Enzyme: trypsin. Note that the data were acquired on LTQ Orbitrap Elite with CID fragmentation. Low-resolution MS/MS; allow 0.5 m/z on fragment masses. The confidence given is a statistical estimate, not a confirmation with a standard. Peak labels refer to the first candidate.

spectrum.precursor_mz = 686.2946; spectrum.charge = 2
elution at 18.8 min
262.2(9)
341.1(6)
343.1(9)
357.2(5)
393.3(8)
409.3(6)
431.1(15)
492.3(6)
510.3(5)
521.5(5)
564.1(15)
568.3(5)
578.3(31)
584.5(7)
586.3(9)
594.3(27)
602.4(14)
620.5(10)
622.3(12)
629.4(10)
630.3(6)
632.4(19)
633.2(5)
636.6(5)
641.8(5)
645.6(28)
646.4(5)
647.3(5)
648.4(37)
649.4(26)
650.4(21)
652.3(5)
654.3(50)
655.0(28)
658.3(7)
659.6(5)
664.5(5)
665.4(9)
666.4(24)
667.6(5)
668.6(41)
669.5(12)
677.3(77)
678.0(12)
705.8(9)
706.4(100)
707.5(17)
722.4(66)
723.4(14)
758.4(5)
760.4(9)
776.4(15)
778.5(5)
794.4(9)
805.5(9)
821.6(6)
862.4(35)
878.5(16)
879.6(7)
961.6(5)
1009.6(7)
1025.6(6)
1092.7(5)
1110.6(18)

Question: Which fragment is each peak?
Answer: 393.3 y3, 521.5 y4, 578.3 y5, 649.4 y6, 706.4 y7, 805.5 y8, 862.4 y9, 1009.6 y10, 1110.6 y11, 629.4 y12++, 510.3 b5, 666.4 b7, 723.4 b8, 794.4 b9, 632.4 y6-NH3, 620.5 y12-H2O++, 492.3 b5-H2O, 648.4 b7-H2O, 776.4 b9-H2O, 961.6 b11-H2O, 262.2 b3 or y2, 677.3 precursor-H2O++, 633.2 y6-NH3 M+1, 707.5 y7 M+1

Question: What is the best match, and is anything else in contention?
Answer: GGM(ox)TM(ox)GVGAGQMSR [high, 85%]; or GGMTM(ox)GVGAGQM(ox)SR [very low, 10%]

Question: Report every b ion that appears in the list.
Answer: b5, b7, b8 and b9.

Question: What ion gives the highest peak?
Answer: Ion: y7. m/z: 706.4. Corresponds to the last 7 residues (GAGQMSR), charge 1+.